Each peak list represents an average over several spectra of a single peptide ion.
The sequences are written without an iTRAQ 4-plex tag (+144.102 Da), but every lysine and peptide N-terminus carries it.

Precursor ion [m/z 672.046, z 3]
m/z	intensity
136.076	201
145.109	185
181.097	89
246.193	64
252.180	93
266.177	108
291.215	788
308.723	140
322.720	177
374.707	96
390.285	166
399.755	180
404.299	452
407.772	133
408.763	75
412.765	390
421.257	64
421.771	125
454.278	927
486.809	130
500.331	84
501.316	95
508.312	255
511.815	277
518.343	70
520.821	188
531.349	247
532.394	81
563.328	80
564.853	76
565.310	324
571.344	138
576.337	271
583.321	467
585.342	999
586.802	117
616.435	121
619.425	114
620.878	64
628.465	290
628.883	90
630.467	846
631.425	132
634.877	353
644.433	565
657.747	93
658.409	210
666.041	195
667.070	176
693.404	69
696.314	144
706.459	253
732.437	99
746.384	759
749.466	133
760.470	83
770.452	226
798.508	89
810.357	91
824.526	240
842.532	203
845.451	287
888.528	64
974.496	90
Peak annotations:
ion	m/z
y1	291.215
y2	454.278
y3	583.321
y4	746.384
y5	845.451
y6	974.496
y8^2+	586.802
b2	531.349
b2^2+	266.177
b3	644.433
b3^2+	322.720
b5	842.532
b5^2+	421.771
b7^2+	520.821
b8^2+	585.342
b9^2+	634.877
y3-H2O	565.310
b5-H2O	824.526
b5-H2O^2+	412.765
b7-H2O^2+	511.815
b8-H2O^2+	576.337
a3	616.435
precursor-H2O^3+	666.041
imm(Y)	136.076
tag ion	145.109
Best hit: NKLPTPTEVYEYK [very high]
Modifications: only the fixed ones
Share of listed intensity explained: 60%
Cleavages seen: 9 of 12
Order not fixed by the main ion series: N1-K2, P4-T5, P6-T7

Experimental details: This sample is of Plasmodium falciparum origin. Peptide fragmentation: HCD.